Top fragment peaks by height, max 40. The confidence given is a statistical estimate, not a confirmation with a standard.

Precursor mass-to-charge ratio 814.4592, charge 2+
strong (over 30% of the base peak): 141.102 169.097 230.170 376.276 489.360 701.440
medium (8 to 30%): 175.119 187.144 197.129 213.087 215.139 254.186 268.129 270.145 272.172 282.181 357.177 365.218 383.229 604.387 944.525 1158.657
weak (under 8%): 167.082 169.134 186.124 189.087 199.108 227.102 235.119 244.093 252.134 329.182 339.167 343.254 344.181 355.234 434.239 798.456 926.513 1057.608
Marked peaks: 141.102 (internal-PA-28), 169.097 (internal-PA), 187.144 (internal-IT-28), 189.087 (b2), 197.129 (internal-IT-18), 199.108 (internal-TP), 213.087 (internal-PD), 215.139 (internal-IT), 230.170 (tag ion), 244.093 (internal-EN), 252.134 (internal-TPA-18), 268.129 (b3-18), 270.145 (internal-TPA), 282.181 (internal-PAI), 329.182 (a4), 339.167 (b4-18), 344.181 (internal-TLE), 357.177 (b4), 376.276 (y1), 383.229 (internal-TPAI), 489.360 (y2), 604.387 (y3), 701.440 (y4), 798.456 (y5-17), 926.513 (y6-18), 944.525 (y6), 1057.608 (y7), 1158.657 (y8)
Interpretation: STPAITLENPDIK[+229.1629] (confidence 99%)
Modified residues: a TMT 6/10/11-plex tag on K13; Calculated mass: 1626.9031 Da; Mass error: +0.4 ppm; Explained intensity: 87%; Bonds covered: 9 of 12; Source protein: NADH-cytochrome b5 reductase 3 (Cyb5r3, Q9DCN2); Residues: 30-42

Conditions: Origin (species): Mus musculus. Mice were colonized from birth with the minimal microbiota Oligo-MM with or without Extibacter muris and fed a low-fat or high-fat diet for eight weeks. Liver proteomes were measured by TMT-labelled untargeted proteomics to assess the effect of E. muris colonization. Sample details: material: liver. Digestion was done with trypsin. Acquired on Q Exactive HF.